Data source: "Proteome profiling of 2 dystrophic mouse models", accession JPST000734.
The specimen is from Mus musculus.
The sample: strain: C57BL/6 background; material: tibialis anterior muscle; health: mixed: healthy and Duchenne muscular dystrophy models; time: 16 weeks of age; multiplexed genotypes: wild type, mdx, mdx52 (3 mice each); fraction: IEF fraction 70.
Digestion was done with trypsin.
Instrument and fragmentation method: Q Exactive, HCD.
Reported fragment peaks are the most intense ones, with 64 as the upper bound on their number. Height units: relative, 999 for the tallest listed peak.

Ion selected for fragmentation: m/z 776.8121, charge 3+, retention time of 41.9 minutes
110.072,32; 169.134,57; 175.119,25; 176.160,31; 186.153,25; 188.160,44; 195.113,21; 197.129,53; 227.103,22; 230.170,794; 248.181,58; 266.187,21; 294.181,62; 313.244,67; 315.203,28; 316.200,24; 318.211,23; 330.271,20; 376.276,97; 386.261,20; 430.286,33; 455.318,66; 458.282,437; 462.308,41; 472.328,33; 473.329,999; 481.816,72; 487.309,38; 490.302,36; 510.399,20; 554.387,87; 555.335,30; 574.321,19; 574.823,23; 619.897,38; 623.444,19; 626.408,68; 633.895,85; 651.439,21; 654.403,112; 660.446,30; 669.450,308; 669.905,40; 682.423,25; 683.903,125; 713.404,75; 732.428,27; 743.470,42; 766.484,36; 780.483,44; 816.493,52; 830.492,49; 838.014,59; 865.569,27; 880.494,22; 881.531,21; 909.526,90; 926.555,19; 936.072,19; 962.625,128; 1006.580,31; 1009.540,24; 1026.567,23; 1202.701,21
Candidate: [+229.1629]-K[+100.0160]PVPEEK[+229.1629]PPVPVPK[+229.1629]
ID confidence: 90%
Modified residues: a TMT 6/10/11-plex tag on the N-terminus, succinylation on K1, a TMT 6/10/11-plex tag on K7 and a TMT 6/10/11-plex tag on K14
Calculated monoisotopic mass: 2327.4073 Da
Matched intensity: 80%
Bond coverage: 10 of 13
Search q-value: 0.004
Protein's organism: Mus musculus
Assigned peaks: 376.276 [y1], 473.329 [y2], 669.450 [y4], 865.569 [y6], 962.625 [y7], 481.816 [y7^2], 660.446 [y8^2], 838.014 [y11^2], 936.072 [y13^2], 458.282 [b1], 555.335 [b2], 654.403 [b3], 880.494 [b5], 1009.540 [b6], 683.903 [b7^2], 732.428 [b8^2], 830.492 [b10^2], 455.318 [y2-H2O], 554.387 [y3-H2O], 651.439 [y4-H2O], 780.483 [y10-H2O^2], 430.286 [a1], 626.408 [a3], 169.134 [internal-PV-CO], 195.113 [internal-PP], 197.129 [internal-PV], 227.103 [internal-PE], 294.181 [internal-PVP], 487.309 [internal-EK[+229.1629]], 490.302 [internal-PPVPV], 713.404 [internal-PEEK[+229.1629]], 909.526 [internal-PVPEEK[+229.1629]], 230.170 [whole tag]